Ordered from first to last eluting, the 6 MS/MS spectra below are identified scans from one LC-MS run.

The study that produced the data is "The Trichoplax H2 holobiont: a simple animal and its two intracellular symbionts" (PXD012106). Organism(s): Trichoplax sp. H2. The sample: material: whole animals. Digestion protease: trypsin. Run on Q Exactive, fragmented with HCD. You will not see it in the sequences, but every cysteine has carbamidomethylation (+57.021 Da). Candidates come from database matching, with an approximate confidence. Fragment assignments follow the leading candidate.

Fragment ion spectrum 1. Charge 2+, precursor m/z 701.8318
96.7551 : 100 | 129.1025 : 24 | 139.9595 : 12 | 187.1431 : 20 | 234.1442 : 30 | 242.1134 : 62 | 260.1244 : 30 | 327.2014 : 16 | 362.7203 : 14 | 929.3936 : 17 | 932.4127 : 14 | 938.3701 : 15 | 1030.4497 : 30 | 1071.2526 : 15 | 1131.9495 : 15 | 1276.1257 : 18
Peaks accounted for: 129.1025 (y1-H2O), 234.1442 (y2), 242.1134 (b3-H2O), 260.1244 (b3), 929.3936 (y8), 1030.4497 (y9)
Assignment: TGTLTTNM[Oxidation]M[Oxidation]SVSK [probable]
Chemical formula: C55H99N15O23S2; Calculated monoisotopic mass: 1401.6480 Da; Source protein: Calcium-transporting ATPase (TRIADDRAFT_28963, B3S4L8)

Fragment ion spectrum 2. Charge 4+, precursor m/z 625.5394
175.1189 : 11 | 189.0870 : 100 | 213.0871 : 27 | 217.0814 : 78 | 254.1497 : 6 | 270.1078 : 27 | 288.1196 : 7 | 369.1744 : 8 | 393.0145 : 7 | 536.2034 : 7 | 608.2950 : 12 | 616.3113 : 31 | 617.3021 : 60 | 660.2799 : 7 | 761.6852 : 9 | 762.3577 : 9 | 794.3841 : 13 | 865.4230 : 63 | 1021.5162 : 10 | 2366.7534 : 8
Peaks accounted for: 189.0870 (a2), 213.0871 (int(DP)), 217.0814 (b2), 270.1078 (b3-H2O), 288.1196 (b3), 369.1744 (int(PDGV)), 608.2950 (y12-H2O++), 617.3021 (y12++), 761.6852 (y22+++), 794.3841 (y7), 865.4230 (y8), 1021.5162 (y10)
Assignment: SEATVKDGEFSDPDGVAEDSTSKK [probable]
Chemical formula: C103H163N27O45; Calculated monoisotopic mass: 2498.1296 Da; Source protein: LEM-like domain-containing protein (TRIADDRAFT_52400, B3RIA0)

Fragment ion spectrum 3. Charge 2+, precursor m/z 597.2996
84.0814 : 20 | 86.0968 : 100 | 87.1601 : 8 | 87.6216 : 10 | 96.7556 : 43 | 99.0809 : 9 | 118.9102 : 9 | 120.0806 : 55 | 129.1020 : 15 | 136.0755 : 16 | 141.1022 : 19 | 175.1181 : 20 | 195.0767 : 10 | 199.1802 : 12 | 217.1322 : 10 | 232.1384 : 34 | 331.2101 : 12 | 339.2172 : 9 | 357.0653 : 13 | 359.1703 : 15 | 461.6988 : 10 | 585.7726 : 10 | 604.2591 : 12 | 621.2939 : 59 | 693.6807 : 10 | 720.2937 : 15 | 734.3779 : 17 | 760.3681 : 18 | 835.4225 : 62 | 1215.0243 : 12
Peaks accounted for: 86.0968 (immonium L/I), 120.0806 (immonium F), 175.1181 (y1), 195.0767 (b2-NH3), 359.1703 (b3), 621.2939 (y6), 734.3779 (y7), 835.4225 (y8)
Assignment: NPFTITSSGNR [probable]
Chemical formula: C50H80N16O18; Calculated monoisotopic mass: 1192.5836 Da; Source protein: Cubilin (TRIADDRAFT_53561, B3RPJ1)

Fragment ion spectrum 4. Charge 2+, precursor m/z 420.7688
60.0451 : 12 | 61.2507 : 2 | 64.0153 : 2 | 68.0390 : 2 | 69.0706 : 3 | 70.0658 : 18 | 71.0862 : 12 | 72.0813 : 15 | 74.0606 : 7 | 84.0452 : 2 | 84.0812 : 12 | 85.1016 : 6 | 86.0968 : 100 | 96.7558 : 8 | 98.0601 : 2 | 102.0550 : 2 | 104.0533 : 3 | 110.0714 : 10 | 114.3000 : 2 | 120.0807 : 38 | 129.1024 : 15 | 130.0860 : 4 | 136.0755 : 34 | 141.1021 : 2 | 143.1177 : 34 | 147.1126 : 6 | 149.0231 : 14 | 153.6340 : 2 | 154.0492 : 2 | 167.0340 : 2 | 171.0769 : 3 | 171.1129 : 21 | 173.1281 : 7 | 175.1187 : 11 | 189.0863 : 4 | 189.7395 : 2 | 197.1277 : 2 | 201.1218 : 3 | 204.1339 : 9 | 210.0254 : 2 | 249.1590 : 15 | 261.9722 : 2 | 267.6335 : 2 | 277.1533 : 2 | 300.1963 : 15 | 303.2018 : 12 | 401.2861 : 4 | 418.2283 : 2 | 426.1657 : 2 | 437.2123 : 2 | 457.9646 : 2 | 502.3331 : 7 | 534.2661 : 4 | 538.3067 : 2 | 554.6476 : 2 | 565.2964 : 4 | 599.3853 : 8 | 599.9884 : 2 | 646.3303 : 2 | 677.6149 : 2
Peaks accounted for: 70.0658 (immonium P), 74.0606 (immonium T), 86.0968 (immonium L/I), 143.1177 (a2), 171.1129 (b2), 175.1187 (y1), 300.1963 (y5++), 401.2861 (y3), 502.3331 (y4), 599.3853 (y5)
Assignment: GLAPTIIR [probable]
Chemical formula: C38H69N11O10; Calculated monoisotopic mass: 839.5229 Da; Source protein: Uncharacterized protein (TRIADDRAFT_5000, B3RXC4)

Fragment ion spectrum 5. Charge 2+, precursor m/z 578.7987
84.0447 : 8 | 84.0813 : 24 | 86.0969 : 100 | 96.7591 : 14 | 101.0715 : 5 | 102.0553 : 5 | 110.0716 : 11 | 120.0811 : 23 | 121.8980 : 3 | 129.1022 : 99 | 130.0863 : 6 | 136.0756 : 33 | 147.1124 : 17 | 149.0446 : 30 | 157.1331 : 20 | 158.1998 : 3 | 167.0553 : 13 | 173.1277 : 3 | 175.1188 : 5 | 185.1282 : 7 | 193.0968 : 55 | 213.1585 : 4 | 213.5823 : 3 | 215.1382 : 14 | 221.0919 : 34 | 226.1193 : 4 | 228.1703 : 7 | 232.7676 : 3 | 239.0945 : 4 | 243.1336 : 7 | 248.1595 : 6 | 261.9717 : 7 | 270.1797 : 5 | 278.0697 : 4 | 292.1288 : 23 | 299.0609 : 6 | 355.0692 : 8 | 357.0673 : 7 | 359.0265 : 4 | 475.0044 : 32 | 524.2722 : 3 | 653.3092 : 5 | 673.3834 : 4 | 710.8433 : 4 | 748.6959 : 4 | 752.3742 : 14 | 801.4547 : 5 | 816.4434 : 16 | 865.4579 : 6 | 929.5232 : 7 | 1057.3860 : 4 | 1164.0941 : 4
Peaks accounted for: 84.0447 (immonium E-H2O), 84.0813 (immonium K-NH3), 86.0969 (immonium L/I), 102.0553 (immonium E), 120.0811 (immonium F), 129.1022 (y1-H2O), 130.0863 (y1-NH3), 136.0756 (immonium Y), 147.1124 (y1), 157.1331 (int(AL-CO)), 185.1282 (int(AL)), 193.0968 (a2), 213.1585 (int(LV)), 221.0919 (b2), 248.1595 (y2), 292.1288 (b3), 524.2722 (y4), 653.3092 (y5), 752.3742 (y6), 865.4579 (y7)
Assignment: GYALVEFETK [confident]
Chemical formula: C54H81N11O17; Calculated monoisotopic mass: 1155.5812 Da; Source protein: RNA-binding protein 8A (TRIADDRAFT_63736, B3RRM4)

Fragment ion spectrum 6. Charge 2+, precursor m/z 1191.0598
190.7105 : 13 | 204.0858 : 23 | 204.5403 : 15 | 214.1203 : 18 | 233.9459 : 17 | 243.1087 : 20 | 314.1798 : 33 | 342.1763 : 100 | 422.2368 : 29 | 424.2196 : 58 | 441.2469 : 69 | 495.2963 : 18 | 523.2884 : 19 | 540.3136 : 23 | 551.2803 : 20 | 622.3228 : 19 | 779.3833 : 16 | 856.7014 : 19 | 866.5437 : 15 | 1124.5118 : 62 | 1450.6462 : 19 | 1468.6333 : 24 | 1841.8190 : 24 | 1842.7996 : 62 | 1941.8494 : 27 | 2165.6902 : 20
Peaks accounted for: 214.1203 (int(NV)), 243.1087 (b3), 314.1798 (a4), 342.1763 (b4), 422.2368 (y3), 424.2196 (b5-NH3), 441.2469 (b5), 523.2884 (b6-NH3), 540.3136 (b6), 551.2803 (y4), 622.3228 (y5), 1124.5118 (y10), 1450.6462 (y13-NH3), 1841.8190 (y17), 1941.8494 (b20-H2O)
Assignment: GANVVVSDTAEDVGNETTAEFQK [probable]
Chemical formula: C99H157N27O41; Calculated monoisotopic mass: 2380.1030 Da; Source protein: 15-hydroxyprostaglandin dehydrogenase [NAD(+)] (TRIADDRAFT_37607, B3RVY5)